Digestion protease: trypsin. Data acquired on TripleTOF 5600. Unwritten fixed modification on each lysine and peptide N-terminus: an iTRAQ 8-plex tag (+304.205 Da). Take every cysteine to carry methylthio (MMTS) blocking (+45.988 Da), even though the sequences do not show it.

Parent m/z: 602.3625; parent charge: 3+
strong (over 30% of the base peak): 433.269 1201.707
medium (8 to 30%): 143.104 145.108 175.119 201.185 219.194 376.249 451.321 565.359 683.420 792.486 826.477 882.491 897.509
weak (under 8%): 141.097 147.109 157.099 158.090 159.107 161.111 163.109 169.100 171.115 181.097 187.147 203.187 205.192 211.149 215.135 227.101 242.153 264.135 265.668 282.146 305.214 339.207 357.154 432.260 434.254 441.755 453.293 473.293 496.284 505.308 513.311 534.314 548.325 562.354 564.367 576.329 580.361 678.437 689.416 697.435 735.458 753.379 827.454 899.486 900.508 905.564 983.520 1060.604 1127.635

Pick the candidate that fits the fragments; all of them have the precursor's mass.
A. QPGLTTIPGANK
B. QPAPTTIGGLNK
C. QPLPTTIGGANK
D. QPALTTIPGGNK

B, which is QPAPTTIGGLNK.

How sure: 99%
Ion assignments: 451.321 y1, 565.359 y2, 678.437 y3, 735.458 y4, 792.486 y5, 905.564 y6, 453.293 y6^2, 433.269 b1, 900.508 b6, 1127.635 b9, 548.325 y2-NH3, 882.491 b6-H2O, 305.214 whole tag